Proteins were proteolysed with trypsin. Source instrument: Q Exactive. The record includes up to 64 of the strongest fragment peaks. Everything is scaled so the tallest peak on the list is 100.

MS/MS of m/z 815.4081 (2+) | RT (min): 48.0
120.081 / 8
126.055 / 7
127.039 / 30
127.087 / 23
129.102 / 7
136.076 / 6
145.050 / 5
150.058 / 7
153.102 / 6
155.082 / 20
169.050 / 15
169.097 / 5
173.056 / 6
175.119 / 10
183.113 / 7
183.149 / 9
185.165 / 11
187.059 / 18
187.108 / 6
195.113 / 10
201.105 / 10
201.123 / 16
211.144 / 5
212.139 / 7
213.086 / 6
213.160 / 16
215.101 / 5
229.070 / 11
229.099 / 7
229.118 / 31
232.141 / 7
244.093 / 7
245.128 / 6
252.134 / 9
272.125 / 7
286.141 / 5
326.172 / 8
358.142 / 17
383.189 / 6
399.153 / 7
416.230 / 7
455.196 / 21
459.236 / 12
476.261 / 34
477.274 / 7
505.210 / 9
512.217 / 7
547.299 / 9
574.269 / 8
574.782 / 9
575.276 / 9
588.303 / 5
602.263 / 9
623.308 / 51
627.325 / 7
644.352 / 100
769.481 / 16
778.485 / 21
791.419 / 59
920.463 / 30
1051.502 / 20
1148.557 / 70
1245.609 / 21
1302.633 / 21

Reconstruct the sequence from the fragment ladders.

Converting the precursor at m/z 815.4081 (2+) to neutral mass gives 1628.802 Da.

Reading from the C-terminal end, the y series starts at water plus a proton (19.018):
y1 175.119: +156.101 = R
y2 232.141: +57.022 = G
y4 476.261: +244.120 = a gap that could be F + P, or L/I + M
y5 547.299: +71.038 = A
y6 644.352: +97.053 = P
y7 791.419: +147.067 = F
y8 920.463: +129.044 = E
y9 1051.502: +131.039 = M
y10 1148.557: +97.055 = P
y11 1245.609: +97.052 = P
y12 1302.633: +57.024 = G
Difference between MH+ and the last y ion: 327.18 = a stretch of undetermined residues

That gives {327.18}GPPMEFPA{244.120}GR; these steps do not settle the rest.

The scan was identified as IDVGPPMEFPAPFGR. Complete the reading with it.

IDV weighs 327.179, for the gap of 327.18.
PF weighs 244.121, for the gap of 244.120.
The peptide's calculated mass is 1628.802 Da.

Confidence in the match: 0.99
Annotated peaks:
- 120.08: immonium F
- 127.09: int GP-CO
- 155.08: int GP
- 169.10: int PA
- 175.12: y1
- 187.11: int DV-CO
- 195.11: int PP
- 201.11: int PM-CO
- 201.12: a2
- 215.10: int DV
- 229.10: int PM
- 229.12: b2
- 232.14: y2
- 245.13: int FP
- 252.13: int GPP
- 272.13: int DVG
- 358.14: int PME
- 455.20: int PPME
- 459.24: y4-NH3
- 476.26: y4
- 505.21: int PMEF
- 547.30: y5
- 574.78: y10²⁺
- 602.26: int PPMEF
- 623.31: y11²⁺
- 627.33: y6-NH3
- 644.35: y6
- 791.42: y7
- 920.46: y8
- 1051.50: y9
- 1148.56: y10
- 1245.61: y11
- 1302.63: y12